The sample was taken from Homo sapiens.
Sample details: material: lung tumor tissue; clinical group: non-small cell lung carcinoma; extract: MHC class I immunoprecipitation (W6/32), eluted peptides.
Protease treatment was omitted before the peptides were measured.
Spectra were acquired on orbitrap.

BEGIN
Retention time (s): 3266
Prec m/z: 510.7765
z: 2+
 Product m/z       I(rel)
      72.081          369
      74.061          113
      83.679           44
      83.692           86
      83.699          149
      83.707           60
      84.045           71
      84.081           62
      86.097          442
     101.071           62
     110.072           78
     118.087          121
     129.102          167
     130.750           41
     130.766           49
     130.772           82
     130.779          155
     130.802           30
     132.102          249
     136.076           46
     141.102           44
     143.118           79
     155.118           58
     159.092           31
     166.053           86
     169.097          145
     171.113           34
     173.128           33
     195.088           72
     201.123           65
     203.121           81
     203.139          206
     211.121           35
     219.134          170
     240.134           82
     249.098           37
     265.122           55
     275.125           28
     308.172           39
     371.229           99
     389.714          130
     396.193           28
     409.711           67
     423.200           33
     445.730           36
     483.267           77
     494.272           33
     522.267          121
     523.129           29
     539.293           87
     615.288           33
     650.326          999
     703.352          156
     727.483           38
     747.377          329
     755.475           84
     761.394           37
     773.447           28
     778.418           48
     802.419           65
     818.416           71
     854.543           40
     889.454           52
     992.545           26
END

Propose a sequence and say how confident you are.
GHLDVQPAAL
Match confidence: 0.99
Not ruled out: none close

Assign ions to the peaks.
72.08 = immonium V; 84.05 = immonium Q-NH3; 86.10 = immonium L/I; 101.07 = immonium Q; 110.07 = immonium H; 132.10 = y1; 141.10 = int. PA-CO; 169.10 = int. PA; 195.09 = b2; 203.14 = y2; 240.13 = int. PAA; 308.17 = b3; 371.23 = y4; 409.71 = b8++; 423.20 = b4; 494.27 = a5; 522.27 = b5; 650.33 = b6; 747.38 = b7; 818.42 = b8; 889.45 = b9

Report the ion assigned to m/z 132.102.
It is y1 at m/z 132.102: the last residue (L), charge 1+.